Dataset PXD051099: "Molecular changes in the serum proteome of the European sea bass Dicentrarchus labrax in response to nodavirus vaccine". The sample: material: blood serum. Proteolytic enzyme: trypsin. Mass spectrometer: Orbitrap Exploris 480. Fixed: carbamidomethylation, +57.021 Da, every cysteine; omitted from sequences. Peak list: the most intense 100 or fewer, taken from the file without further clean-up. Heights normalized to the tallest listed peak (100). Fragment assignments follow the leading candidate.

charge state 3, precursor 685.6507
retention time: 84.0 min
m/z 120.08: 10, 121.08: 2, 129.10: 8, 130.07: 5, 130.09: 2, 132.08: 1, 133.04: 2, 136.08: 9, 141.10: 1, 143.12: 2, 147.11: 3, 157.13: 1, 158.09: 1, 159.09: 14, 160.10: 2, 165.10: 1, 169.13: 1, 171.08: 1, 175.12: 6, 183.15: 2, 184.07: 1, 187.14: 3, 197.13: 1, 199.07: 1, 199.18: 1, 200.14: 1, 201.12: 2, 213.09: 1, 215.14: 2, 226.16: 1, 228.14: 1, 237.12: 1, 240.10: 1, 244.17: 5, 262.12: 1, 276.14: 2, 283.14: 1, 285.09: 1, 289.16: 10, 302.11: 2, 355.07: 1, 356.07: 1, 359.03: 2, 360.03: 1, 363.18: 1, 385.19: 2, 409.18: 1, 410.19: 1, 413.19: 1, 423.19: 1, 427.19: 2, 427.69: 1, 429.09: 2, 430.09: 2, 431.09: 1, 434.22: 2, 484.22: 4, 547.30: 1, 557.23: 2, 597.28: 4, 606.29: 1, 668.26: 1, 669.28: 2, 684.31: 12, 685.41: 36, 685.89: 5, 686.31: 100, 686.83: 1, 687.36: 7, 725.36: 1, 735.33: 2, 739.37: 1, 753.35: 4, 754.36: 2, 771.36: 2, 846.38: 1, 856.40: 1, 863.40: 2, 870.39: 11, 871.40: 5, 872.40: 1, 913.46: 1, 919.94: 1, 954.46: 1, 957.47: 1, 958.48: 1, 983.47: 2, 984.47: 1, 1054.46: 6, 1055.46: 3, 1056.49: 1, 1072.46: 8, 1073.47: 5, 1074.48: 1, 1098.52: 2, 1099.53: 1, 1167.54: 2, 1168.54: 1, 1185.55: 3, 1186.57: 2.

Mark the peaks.
175.12: y1; 434.22: y3; 597.28: y4; 870.39: y6; 983.47: y7; 1098.52: y8; 919.94: y14(2+); 771.36: b7; 1072.46: b9; 1185.55: b10; 158.09: y1-NH3; 427.19: y6-NH3(2+); 199.07: b2-H2O; 557.23: b5-H2O; 753.35: b7-H2O; 1054.46: b9-H2O; 1167.54: b10-H2O; 133.04: imm(C(cam)); 136.08: imm(Y); 159.09: imm(W); 160.10: imm(W)+i; 427.69: y6-NH3(2+)+i; 754.36: b7-H2O+i; 871.40: y6+i; 872.40: y6+2i; 984.47: y7+i; 1055.46: b9-H2O+i; 1073.47: b9+i; 1074.48: b9+2i; 1168.54: b10-H2O+i; 1186.57: b10+i

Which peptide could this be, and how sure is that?
1) ESSDRPVWDIWSYCVR - almost certain

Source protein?
SRCR domain-containing protein (A0A8P4KE18), residues 95 to 110.

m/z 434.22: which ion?
m/z 434.22 is due to y3, that is, the last 3 residues (CVR), charge 1+.

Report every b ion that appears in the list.
b7, b9 and b10.

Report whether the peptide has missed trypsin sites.
No.